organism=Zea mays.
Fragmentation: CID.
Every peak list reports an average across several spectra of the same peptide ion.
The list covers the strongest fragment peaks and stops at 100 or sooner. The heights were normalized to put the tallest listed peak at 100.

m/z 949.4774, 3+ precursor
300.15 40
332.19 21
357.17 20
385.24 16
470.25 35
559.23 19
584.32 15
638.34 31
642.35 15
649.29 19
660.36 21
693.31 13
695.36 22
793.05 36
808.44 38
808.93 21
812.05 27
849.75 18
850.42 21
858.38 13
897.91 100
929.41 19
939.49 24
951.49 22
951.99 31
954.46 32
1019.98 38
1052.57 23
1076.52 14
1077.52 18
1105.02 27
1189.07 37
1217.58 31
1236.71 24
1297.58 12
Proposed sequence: ALDLGPAGLMLPAIESPEAAAEAVSHC(+57.02)R (0.90)
Modified residues: carbamidomethylation on C27; Formula: C122H200N34O40S2; Theoretical neutral mass: 2845.4102 Da; Bond coverage: 12 of 27; Order not shown by the fragments: A1-D3, P6-A7, P12-S16, P17-A20, E22-V24, S25-R28
What each peak is:
300.15  b3
470.25  b5
559.23  y4
638.34  b7
649.29  y12²⁺
695.36  b8
808.44  b9
849.75  y25³⁺
858.38  y7
897.91  y17²⁺
929.41  y8
939.49  b10
954.46  y18²⁺
1019.98  y19²⁺
1052.57  b11
1076.52  y20²⁺
1105.02  y21²⁺
1189.07  y23²⁺
1217.58  y24²⁺
1297.58  y12